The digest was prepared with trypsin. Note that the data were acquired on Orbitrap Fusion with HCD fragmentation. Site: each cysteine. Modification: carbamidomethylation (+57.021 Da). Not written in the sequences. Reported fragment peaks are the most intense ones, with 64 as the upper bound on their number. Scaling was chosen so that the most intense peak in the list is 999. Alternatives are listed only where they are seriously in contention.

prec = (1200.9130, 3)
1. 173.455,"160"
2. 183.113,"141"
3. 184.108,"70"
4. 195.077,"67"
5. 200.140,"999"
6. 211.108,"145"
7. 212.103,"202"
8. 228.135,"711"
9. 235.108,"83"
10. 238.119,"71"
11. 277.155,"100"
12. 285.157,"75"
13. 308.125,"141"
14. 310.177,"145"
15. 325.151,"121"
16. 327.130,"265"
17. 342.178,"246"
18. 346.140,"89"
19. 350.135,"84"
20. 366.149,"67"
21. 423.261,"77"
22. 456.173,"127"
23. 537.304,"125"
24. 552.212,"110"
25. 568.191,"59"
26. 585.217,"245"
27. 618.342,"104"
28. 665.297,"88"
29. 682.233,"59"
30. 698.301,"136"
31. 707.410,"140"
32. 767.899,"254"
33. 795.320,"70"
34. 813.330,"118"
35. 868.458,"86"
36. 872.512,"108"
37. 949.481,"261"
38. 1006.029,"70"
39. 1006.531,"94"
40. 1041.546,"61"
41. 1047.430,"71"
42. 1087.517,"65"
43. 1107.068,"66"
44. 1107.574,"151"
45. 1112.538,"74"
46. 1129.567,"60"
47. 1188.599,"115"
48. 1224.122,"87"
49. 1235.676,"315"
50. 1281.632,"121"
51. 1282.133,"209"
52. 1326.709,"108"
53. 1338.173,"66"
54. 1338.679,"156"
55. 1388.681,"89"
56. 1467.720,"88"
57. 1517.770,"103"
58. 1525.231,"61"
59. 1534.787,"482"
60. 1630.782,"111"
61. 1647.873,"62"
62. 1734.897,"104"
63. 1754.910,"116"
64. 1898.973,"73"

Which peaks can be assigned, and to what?
y_2 +YK = 310.18 | y_3 +L = 423.26 | y_4 +N = 537.30 | y_6 +AV = 707.41 | y_9 +RED = 1107.57 | y_10 +K = 1235.68 | y_10^2 = 618.34 | y_13 +PSD = 1534.79 | y_13^2 = 767.90 | y_14 +I = 1647.87 | y_15 +S = 1734.90 | y_16^2 +Y = 949.48 | y_17^2 +L = 1006.03 | y_18^2 +A = 1041.55 | y_19^2 +M = 1107.07 | y_20^2 +Y = 1188.60 | y_21^2 +A = 1224.12 | y_22^2 +D = 1281.63 | y_23^2 +I = 1338.17 | b_2 +NI = 228.14 | b_3 +N = 342.18 | y_13-17 = 1517.77 | b_2-17 = 211.11 | b_3-17 = 325.15 | a_2 = 200.14 | internal NP-28 = 184.11 | internal NP = 212.10 | internal AY = 235.11 | internal LY = 277.16 | internal AVN = 285.16 | internal PND = 327.13 | internal DAY = 350.14 | internal AYM = 366.15 | internal PNDE = 456.17 | internal PNDEE = 585.22 | internal PNDEEI = 698.30 | y_17^2 isotope = 1006.53 | y_22^2 isotope = 1282.13 | y_23^2 isotope = 1338.68

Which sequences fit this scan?
1. NINPNDEEIDAYMALYSIPSDKREDAVNLYK: 99%

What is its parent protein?
peptidylprolyl isomerase (HMPREF0397_0661, D5RBS6), residues 159 to 189.

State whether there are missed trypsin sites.
Missed cleavage count: 2; located after K22 and R23.

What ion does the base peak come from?
m/z 200.140 = a_2; the first 2 residues (NI), charge 1+, minus CO.

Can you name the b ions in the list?
b2 and b3.